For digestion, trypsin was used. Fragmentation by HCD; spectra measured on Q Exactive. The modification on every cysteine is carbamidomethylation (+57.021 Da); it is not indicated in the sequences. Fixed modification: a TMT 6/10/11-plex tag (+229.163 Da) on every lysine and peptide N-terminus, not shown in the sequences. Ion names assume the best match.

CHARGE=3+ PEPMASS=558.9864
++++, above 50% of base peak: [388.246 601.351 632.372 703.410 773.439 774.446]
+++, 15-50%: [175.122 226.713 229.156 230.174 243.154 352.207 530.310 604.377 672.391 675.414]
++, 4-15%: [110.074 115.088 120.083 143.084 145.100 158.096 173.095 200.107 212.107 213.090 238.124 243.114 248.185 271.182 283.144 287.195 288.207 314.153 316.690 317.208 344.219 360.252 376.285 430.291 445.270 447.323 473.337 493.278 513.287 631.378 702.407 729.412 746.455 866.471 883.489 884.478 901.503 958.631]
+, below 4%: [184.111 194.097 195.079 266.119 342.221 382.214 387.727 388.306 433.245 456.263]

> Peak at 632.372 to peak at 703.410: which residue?
The residue mass of alanine (A) is 71.037, which matches the gap of 71.038.

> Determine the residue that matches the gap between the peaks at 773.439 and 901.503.
The observed gap, 128.064, agrees with the residue mass of glutamine (Q), 128.059.

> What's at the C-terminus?
R, that is, arginine.

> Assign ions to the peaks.
115.09 (internal-AA-CO), 120.08 (imm(F)), 143.08 (internal-AA), 145.10 (internal-TA-CO), 158.10 (y1-NH3), 173.10 (internal-TA), 175.12 (y1), 200.11 (internal-AQ), 230.17 (tag ion), 243.11 (internal-AGN), 271.18 (y2-NH3), 287.20 (b1), 288.21 (y2), 314.15 (internal-AAGN), 342.22 (y3-NH3), 360.25 (a2), 388.25 (b2), 456.26 (y4-NH3), 513.29 (y5-NH3), 530.31 (y5), 601.35 (y6), 604.38 (a4), 632.37 (b4), 672.39 (y7), 675.41 (a5), 703.41 (b5), 746.46 (a6), 773.44 (y8), 774.45 (b6), 883.49 (y9-H2O), 901.50 (y9)

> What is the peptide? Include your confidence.
1. GTPFAAQTAAGNAIR [firm, 99%]

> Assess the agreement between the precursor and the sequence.
Expected m/z 558.9757; deviation +19.2 ppm.

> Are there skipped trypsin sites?
There are none.